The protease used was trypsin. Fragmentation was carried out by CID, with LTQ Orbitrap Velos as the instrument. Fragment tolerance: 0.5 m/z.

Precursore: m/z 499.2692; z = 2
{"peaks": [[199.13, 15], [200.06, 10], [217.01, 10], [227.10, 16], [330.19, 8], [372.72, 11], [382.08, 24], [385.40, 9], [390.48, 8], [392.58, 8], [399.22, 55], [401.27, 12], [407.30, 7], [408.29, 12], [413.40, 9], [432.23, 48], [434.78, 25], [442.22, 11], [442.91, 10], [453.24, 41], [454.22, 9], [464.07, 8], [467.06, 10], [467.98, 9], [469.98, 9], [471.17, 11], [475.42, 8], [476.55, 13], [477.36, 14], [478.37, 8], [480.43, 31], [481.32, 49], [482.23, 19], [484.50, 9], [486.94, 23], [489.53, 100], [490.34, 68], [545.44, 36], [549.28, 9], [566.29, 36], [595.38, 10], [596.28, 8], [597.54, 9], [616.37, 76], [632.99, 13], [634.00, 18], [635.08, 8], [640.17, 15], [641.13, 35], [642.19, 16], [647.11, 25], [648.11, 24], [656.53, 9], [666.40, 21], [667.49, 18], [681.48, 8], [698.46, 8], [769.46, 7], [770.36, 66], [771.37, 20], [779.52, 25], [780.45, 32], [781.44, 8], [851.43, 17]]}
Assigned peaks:
- 432.23: y4
- 545.44: y5
- 616.37: y6
- 372.72: y7^2+
- 408.29: y8^2+
- 382.08: b4
- 453.24: b5
- 566.29: b6
- 780.45: b8
- 851.43: b9
- 549.28: b6-17
- 454.22: b5 M+1
- 781.44: b8 M+1
Proposed peptides:
  [-17.0265]-QAAQALDVAK, probability 99%
PTMs: cyclisation to pyroglutamate on the N-terminus
Elemental formula: C43H72N12O15
Backbone bonds with an ion: 7 of 9
Neutral mass: 996.524 Da